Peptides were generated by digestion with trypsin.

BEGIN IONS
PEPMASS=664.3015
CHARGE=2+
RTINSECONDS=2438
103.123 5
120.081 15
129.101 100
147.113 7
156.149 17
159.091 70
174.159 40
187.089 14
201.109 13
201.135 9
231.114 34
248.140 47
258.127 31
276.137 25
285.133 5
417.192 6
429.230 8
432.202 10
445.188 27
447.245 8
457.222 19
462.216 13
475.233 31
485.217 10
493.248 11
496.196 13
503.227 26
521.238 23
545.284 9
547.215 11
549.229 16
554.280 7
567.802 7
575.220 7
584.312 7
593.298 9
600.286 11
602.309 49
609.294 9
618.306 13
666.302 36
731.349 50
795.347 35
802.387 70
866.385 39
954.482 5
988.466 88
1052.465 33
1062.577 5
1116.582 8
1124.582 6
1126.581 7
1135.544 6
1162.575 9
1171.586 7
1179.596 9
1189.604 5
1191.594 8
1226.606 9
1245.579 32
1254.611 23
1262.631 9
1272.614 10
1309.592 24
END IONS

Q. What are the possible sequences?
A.
1. QFWAEGICAM(+15.99)R	secure

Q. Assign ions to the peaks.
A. 120.081 immonium F, 159.091 immonium W, 248.140 a2+, 258.127 b2-H2O+, 276.137 b2+, 432.202 y4-CH4SO+, 445.188 b3-NH3+, 462.216 b3+, 496.196 y4+, 545.284 y5-CH4SO+, 602.309 y6-CH4SO+, 609.294 y5+, 666.302 y6+, 731.349 y7-CH4SO+, 795.347 y7+, 802.387 y8-CH4SO+, 866.385 y8+, 988.466 y9-CH4SO+, 1052.465 y9+